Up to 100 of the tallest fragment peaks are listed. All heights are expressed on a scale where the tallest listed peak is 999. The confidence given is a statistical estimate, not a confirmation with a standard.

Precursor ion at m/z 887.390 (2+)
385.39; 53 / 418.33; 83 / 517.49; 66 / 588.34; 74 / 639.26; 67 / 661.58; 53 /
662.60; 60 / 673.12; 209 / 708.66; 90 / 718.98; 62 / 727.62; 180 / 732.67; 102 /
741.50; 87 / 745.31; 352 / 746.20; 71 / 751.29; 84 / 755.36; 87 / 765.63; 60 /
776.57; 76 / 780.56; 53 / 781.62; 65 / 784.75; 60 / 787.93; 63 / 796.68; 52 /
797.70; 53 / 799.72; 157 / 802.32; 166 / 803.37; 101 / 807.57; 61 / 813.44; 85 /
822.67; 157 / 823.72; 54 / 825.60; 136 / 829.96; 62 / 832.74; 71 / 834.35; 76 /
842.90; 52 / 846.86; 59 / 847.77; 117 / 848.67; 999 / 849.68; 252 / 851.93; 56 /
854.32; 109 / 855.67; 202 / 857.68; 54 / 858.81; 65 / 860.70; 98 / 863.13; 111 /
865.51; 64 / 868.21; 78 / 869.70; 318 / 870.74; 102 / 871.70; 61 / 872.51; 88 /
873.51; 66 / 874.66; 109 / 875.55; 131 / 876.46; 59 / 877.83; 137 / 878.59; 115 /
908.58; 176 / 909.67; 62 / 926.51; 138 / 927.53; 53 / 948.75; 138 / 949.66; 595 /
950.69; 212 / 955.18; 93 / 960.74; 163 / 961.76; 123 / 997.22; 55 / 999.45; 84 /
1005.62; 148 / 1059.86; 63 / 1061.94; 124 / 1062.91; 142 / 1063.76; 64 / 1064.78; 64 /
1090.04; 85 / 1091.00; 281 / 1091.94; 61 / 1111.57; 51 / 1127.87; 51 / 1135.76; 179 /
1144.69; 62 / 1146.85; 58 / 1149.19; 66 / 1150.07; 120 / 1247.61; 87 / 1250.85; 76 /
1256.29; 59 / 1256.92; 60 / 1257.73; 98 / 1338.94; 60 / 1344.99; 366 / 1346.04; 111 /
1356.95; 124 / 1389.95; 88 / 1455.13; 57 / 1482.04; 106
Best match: YESGSDWTPYAVADGR
Confidence: 99%
Mods: none
Observed mass: 1772.765 Da
Stretches of unproven order: Y1-E2, S3-S5, P9-A11, A13-R16
Peak annotations:
y4 418.33
y5 517.49
y8 848.67
y9 949.66
y10 1135.76
y11 1250.85
y14++ 741.50
b7 825.60
b8 926.51
b11 1257.73
b7-H2O 807.57
b8-H2O 908.58
b9-H2O 1005.62
y8 isotope 849.68
b8-H2O isotope 909.67
b8 isotope 927.53
y9 isotope 950.69

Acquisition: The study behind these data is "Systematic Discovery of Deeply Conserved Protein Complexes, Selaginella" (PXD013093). Taxonomy: Selaginella moellendorffii. Sample conditions: run type: fraction series; material: green tissue; extract: native protein extract, size exclusion chromatography; fraction: SEC fraction 04. Protease for the digest: trypsin. The measurements were made on Orbitrap Fusion Lumos. The fragment scans are low resolution (about ±0.5 m/z).